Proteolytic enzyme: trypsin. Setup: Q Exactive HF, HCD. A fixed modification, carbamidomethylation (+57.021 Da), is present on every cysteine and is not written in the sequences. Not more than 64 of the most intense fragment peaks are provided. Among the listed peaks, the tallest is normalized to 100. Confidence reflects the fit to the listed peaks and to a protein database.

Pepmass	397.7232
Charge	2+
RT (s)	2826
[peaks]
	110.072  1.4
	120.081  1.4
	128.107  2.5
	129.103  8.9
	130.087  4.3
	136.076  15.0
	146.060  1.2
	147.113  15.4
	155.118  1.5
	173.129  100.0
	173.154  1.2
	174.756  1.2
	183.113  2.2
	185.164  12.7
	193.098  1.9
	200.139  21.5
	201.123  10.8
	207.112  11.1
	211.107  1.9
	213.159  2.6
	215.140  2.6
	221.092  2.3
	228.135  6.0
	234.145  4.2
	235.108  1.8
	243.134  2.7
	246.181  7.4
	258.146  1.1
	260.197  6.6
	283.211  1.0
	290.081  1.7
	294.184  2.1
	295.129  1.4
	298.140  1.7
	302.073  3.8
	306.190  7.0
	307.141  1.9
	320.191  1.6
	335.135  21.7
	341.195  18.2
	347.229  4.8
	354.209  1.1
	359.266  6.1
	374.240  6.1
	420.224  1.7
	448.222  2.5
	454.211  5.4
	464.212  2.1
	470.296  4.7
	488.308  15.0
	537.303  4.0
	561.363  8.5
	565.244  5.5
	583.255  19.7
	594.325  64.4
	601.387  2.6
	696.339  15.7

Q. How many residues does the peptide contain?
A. Number of residues: 7.

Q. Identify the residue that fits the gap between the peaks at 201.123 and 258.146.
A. A residue mass of 57.021, that of glycine (G), matches the observed gap of 57.023.

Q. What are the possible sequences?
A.
#1 SLGYNIK [secure]

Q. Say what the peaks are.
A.
  129.103 y1-H2O
  130.087 y1-NH3
  136.076 imm(Y)
  147.113 y1
  173.129 a2
  183.113 b2-H2O
  193.098 int GY-CO
  200.139 int NI-CO
  201.123 b2
  221.092 int GY
  228.135 int NI
  258.146 b3
  260.197 y2
  335.135 int GYN
  354.209 y6^2+
  374.240 y3
  448.222 int LGYN
  537.303 y4
  594.325 y5